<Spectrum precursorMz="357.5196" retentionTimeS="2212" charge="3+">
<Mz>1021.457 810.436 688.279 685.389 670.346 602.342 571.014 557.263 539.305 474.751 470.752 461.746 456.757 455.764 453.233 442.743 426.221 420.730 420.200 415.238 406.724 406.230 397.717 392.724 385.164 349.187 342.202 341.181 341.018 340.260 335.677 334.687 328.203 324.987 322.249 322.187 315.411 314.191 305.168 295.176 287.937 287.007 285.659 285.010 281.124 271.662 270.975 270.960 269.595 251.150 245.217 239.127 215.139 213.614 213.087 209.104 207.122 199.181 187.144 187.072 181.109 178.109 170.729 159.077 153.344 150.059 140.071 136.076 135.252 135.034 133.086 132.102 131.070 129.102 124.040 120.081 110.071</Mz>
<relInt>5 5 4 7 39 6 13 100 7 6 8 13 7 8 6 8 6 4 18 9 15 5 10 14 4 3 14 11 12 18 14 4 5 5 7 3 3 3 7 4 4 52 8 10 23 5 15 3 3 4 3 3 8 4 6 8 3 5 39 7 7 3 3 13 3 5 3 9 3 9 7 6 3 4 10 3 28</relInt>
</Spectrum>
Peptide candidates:
- GETLIHNRM	high, 98%
Precursor error: +2.9 ppm; Share of listed intensity explained: 30%
Fragment ions: 110.07 (imm H), 150.06 (y1), 159.08 (a2), 187.07 (b2), 335.68 (y5²⁺), 420.20 (y3), 442.74 (y7²⁺), 557.26 (y4), 670.35 (y5)

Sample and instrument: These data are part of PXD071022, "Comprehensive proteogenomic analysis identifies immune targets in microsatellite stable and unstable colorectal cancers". The biological material was derived from Homo sapiens. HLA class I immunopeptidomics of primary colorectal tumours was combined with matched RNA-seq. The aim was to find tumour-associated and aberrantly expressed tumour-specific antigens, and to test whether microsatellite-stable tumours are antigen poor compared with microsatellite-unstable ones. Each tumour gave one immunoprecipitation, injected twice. Sample details: material: primary tumor tissue (large intestine); clinical group: colorectal adenocarcinoma; extract: HLA class I peptides (W6/32 immunoprecipitation). No enzymatic digestion preceded the measurement of these peptides. MS used: Orbitrap Ascend.